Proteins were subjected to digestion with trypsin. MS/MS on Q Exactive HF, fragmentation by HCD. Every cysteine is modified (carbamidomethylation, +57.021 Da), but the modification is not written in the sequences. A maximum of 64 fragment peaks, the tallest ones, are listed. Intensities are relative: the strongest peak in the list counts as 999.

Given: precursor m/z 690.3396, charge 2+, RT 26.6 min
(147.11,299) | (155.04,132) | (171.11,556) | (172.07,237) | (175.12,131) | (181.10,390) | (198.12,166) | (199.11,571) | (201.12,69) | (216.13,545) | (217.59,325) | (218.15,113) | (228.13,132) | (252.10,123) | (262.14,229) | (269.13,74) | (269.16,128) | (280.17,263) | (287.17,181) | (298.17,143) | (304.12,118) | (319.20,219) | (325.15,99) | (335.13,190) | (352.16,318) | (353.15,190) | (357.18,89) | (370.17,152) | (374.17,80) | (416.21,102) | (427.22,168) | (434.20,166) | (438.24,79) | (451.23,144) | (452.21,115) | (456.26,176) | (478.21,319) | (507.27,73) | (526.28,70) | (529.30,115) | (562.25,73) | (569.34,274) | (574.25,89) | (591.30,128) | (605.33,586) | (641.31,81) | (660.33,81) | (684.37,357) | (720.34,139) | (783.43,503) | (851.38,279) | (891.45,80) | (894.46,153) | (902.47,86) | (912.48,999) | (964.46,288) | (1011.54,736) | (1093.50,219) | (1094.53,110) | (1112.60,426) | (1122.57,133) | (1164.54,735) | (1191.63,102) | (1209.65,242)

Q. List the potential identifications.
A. SKAELMEISEDK
Confidence: 99%
Next best: none close

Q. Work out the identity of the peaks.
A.
* 147.11 = y1
* 262.14 = y2
* 478.21 = y4
* 591.30 = y5
* 720.34 = y6
* 851.38 = y7
* 964.46 = y8
* 1093.50 = y9
* 1164.54 = y10
* 216.13 = b2
* 287.17 = b3
* 416.21 = b4
* 529.30 = b5
* 660.33 = b6
* 902.47 = b8
* 352.16 = y6-NH3 2+
* 198.12 = b2-H2O
* 199.11 = b2-NH3
* 269.16 = b3-H2O
* 374.17 = int ELM
Probably co-isolated: GNPTVEVDLHTAK (2+, m/z 690.86): b2 172.07, y2 218.15, b3 269.13, y3 319.20, b4 370.17, y4 456.26, y5 569.34, y6 684.37, y7 783.43, y8 912.48, y9 1011.54, y10 1112.60, y11 1209.65